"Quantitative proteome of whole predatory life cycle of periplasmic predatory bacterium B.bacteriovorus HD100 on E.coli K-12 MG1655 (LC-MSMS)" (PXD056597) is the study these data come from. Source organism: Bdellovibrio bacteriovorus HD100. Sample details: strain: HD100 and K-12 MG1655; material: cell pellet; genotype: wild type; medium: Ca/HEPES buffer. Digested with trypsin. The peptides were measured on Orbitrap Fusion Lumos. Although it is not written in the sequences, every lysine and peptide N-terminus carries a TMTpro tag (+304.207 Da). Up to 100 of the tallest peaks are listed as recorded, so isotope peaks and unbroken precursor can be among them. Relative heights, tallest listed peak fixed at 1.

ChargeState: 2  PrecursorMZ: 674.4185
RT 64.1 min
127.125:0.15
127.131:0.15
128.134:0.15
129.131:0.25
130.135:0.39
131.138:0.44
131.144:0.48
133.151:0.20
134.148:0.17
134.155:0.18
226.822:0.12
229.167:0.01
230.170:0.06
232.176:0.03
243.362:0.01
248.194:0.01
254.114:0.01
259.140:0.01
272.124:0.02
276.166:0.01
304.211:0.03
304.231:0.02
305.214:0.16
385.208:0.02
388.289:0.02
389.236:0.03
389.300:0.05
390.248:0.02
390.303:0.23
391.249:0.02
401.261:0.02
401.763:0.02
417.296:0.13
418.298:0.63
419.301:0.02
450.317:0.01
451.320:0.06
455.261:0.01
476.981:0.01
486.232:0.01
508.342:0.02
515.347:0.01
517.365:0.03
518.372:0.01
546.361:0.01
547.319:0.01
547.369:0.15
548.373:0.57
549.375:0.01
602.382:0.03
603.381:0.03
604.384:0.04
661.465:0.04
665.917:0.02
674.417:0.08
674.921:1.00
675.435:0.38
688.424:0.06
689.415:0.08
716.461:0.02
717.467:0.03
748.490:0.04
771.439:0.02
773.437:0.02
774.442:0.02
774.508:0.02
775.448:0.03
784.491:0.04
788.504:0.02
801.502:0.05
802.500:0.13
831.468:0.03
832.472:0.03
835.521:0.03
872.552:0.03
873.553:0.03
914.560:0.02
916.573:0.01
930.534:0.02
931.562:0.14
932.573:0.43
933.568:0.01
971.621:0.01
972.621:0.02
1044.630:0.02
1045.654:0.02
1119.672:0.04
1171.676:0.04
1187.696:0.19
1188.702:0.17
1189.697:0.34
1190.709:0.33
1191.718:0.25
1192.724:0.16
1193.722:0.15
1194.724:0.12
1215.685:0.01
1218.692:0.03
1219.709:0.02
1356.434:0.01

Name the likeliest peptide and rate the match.
LVGNLAVTTR
Conf.: near certain

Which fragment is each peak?
127.13	reporter ion
127.13	reporter ion
128.13	reporter ion
129.13	reporter ion
130.14	reporter ion
131.14	reporter ion
131.14	reporter ion
133.15	reporter ion
134.15	reporter ion
134.16	reporter ion
259.14	y2-NH3
276.17	y2
305.21	cleaved tag
390.30	a1
418.30	b1
419.30	b1 13C
517.37	b2
518.37	b2 13C
547.32	y5
674.42	precursor++
688.42	b4
774.44	y7
784.49	b5-NH3
831.47	y8
872.55	b6
873.55	b6 13C
930.53	y9
971.62	b7

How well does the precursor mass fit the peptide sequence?
The computed m/z is 674.4176; the error is therefore +1.3 ppm.

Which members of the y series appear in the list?
y2, y5, y7, y8 and y9.

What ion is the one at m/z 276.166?
m/z 276.166 is identified as y2, representing the last 2 residues (TR), charge 1+.

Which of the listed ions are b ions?
b1, b2, b4, b6 and b7.